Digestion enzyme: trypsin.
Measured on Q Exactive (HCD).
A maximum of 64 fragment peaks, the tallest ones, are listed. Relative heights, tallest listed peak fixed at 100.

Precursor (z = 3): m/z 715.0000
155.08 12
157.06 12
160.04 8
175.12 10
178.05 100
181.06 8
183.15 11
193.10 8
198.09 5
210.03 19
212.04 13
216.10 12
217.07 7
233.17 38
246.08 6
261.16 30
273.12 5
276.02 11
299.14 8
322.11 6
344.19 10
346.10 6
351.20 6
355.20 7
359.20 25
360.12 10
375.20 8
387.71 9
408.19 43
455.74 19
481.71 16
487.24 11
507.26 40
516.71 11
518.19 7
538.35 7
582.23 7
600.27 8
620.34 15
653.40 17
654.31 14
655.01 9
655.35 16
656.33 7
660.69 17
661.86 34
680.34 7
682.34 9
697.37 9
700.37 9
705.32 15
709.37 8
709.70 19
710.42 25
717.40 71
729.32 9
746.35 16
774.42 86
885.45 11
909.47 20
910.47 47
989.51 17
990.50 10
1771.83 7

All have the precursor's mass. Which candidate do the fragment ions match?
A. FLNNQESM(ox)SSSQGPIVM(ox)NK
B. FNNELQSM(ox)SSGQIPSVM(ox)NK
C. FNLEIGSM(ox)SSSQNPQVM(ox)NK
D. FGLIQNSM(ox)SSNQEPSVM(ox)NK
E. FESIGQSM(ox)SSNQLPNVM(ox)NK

A. Matched ions (b and y): 11 for A, 5 for B, 4 for C, 3 for D and 3 for E.

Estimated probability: 99%
Fragment assignments:
774.42 → y7
717.40 → y6
408.19 → y3
507.26 → y4
233.17 → a2
261.16 → b2
710.42 → y7-CH4SO
359.20 → y6++
989.51 → y9
653.40 → y6-CH4SO
746.35 → b6
620.34 → y5
885.45 → y8-NH3
344.19 → y3-CH4SO
387.71 → y7++
729.32 → b6-NH3
700.37 → y6-NH3
375.20 → b3
600.27 → b5-NH3
322.11 → internal SM(ox)S
273.12 → internal SQG